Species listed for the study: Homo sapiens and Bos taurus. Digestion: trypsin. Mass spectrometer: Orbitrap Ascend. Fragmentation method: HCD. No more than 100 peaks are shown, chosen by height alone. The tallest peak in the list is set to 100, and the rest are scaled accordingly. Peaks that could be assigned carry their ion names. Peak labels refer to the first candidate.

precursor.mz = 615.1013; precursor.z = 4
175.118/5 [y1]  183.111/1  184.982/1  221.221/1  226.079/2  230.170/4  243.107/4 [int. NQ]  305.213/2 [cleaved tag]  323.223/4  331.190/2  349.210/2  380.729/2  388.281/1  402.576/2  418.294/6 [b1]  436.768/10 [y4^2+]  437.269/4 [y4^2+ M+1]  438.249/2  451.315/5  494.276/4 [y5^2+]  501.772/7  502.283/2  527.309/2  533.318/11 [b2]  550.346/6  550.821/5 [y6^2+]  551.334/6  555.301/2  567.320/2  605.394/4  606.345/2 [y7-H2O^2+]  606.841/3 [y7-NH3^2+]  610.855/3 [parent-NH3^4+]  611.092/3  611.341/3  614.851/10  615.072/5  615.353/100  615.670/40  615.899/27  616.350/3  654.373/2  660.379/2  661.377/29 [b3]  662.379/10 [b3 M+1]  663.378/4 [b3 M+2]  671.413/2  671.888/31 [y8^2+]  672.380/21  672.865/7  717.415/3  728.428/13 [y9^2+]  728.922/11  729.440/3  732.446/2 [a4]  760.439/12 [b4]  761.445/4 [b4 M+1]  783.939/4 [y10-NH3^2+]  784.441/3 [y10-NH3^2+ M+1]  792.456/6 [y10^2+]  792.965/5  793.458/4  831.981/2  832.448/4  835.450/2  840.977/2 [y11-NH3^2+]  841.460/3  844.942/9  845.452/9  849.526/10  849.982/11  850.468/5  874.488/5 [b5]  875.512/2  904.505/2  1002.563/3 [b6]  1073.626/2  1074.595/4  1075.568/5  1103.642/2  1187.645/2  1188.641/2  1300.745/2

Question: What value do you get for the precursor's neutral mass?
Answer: Subtract 1.00728 from the m/z and multiply the result by 4: 2456.376 Da.

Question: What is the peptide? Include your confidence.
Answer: (+304.21)-IDQVNQLLELDHQK(+304.21)R (prob. 0.99)

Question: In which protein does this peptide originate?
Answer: COP9 signalosome complex subunit 2 (COPS2, P61201, Homo sapiens), residues 402 to 416 (other genes whose proteins hold it: 1).

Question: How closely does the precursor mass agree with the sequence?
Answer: Error -9.6 ppm vs. calculated m/z 615.1072.

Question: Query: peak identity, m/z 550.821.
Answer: The ion observed at m/z 550.821 is y6^2+. It represents the last 6 residues (LDHQKR), charge 2+.